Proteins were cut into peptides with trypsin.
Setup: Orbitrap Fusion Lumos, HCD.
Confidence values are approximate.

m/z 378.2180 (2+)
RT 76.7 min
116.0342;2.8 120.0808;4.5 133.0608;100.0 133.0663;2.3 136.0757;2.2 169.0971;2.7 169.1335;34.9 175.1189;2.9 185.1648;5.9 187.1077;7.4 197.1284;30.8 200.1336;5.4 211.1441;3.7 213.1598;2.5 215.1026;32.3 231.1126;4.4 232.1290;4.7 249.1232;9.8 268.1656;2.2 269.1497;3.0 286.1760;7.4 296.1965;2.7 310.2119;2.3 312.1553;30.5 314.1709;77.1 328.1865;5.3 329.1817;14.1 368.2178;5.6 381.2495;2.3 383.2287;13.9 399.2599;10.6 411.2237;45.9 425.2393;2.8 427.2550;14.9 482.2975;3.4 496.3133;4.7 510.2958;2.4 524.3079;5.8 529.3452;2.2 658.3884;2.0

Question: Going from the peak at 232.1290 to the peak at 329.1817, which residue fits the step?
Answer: The difference is 97.0527, which corresponds to proline (P), residue mass 97.0528.

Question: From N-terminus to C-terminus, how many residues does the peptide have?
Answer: Length: 7 residues.

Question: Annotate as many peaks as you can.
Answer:
  133.0608 y1 +N
  232.1290 y2 +V
  329.1817 y3 +P
  215.1026 b2 +VD
  314.1709 b3 +V
  427.2550 b4 +I
  524.3079 b5 +P
  116.0342 y1-NH3
  312.1553 y3-NH3
  425.2393 y4-NH3
  187.1077 a2
  286.1760 a3
  399.2599 a4
  496.3133 a5
  169.1335 internal PV-CO
  185.1648 internal VI-CO
  197.1284 internal PV
  211.1441 internal IP
  213.1598 internal VI
  310.2119 internal VIP
  328.1865 internal DVI

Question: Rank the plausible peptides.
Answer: VDVIPVN
P(correct): 0.95
Also possible: -

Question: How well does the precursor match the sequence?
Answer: theoretical_mz=378.2185; error=-1.4 ppm.

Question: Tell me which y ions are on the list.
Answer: y1, y2 and y3.

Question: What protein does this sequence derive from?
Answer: Fibronectin (FN1, P02751), residues 939 to 945.